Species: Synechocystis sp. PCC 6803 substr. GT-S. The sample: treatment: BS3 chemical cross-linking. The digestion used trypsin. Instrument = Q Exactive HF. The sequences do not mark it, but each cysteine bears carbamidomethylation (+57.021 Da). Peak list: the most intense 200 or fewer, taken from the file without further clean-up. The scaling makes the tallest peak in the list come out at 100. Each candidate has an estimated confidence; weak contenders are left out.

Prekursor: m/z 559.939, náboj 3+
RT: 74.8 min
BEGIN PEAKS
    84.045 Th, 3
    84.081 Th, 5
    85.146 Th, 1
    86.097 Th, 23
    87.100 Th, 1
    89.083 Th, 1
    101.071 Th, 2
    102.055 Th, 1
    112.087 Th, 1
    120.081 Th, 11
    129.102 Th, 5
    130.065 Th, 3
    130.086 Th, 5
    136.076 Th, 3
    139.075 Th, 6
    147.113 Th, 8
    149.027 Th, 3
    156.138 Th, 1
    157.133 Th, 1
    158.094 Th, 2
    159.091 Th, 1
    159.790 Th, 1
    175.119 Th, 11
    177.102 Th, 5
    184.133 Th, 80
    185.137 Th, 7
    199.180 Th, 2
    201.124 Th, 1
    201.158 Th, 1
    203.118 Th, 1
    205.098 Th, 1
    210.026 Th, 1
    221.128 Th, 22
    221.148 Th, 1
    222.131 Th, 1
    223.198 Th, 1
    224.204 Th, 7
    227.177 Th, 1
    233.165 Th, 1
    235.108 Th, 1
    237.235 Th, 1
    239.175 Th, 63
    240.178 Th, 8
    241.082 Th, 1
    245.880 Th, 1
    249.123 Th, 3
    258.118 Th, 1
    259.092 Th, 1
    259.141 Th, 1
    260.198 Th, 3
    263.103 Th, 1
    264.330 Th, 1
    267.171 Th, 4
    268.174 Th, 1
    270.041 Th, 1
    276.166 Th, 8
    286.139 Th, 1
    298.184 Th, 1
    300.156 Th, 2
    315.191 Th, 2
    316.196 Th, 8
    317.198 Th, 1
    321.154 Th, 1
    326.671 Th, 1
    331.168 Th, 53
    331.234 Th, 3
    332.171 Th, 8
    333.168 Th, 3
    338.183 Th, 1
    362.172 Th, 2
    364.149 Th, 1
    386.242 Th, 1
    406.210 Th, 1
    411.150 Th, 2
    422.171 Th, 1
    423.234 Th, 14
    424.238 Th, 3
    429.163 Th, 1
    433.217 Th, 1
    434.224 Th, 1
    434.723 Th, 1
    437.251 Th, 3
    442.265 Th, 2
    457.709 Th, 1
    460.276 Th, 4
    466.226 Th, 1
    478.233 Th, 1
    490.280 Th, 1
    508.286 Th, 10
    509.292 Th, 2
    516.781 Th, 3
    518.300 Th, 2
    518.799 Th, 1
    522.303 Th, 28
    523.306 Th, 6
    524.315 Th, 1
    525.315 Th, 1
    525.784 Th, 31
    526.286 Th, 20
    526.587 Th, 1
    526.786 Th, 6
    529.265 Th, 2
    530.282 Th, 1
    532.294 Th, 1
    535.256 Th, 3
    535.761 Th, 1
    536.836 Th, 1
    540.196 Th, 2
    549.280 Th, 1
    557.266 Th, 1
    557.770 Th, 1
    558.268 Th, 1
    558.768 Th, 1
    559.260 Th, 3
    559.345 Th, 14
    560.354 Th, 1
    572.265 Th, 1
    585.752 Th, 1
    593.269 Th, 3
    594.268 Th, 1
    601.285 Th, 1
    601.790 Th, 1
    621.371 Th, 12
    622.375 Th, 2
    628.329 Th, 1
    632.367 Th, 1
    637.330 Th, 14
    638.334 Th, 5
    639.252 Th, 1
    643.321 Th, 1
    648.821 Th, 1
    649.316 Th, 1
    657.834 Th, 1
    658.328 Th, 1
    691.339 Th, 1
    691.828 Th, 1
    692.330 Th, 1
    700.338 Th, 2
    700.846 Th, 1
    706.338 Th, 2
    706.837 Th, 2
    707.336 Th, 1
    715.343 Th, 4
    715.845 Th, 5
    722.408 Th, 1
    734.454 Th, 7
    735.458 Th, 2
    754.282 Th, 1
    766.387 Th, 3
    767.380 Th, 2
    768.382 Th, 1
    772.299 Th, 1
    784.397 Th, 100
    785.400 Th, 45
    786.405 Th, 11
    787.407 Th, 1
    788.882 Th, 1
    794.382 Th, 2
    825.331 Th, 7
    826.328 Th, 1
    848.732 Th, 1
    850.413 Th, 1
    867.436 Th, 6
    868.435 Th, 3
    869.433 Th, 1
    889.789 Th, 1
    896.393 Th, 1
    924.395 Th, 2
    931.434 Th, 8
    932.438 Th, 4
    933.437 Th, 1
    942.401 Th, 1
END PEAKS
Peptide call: no confident match